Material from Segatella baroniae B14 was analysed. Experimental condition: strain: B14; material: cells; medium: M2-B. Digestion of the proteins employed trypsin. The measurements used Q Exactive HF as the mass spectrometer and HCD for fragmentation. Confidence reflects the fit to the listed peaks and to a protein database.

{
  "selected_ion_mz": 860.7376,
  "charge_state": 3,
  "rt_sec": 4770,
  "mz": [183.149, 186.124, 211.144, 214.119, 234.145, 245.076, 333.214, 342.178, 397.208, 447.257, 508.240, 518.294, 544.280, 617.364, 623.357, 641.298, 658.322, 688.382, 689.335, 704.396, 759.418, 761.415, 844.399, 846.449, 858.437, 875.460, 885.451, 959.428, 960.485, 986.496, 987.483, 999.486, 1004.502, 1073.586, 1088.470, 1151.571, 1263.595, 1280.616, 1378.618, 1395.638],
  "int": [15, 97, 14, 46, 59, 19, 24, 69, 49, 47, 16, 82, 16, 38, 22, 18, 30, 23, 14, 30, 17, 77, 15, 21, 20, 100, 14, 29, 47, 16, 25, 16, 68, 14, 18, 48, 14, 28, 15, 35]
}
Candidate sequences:
1. NVQPLADFNWDEFENGSVANVSK: high, 99%
Modified residues: none
Precursor mass error: -0.7 ppm
Intensity explained: 83%
Bond coverage: 17 of 22
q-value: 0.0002
From protein: Small ribosomal subunit protein bS1 (PBR_2594, D8DYU9)
Position in protein: 6-28
Organism: Segatella baroniae
Stretches of unproven order: N1-V2, P4-A6, D7-F8, S22-K23
Peak assignments:
183.149 internal-PL-CO
186.124 a2
211.144 internal-PL
214.119 b2
234.145 y2
245.076 internal-DE
333.214 y3
342.178 b3
397.208 internal-PLAD
447.257 y4
518.294 y5
544.280 internal-PLADF
617.364 y6
623.357 b6
658.322 internal-PLADFN
704.396 y7
761.415 y8
858.437 y9-NH3
875.460 y9
885.451 b8
986.496 y10-H2O
987.483 y10-NH3
999.486 b9
1004.502 y10
1151.571 y11
1263.595 y12-NH3
1280.616 y12
1378.618 y13-NH3
1395.638 y13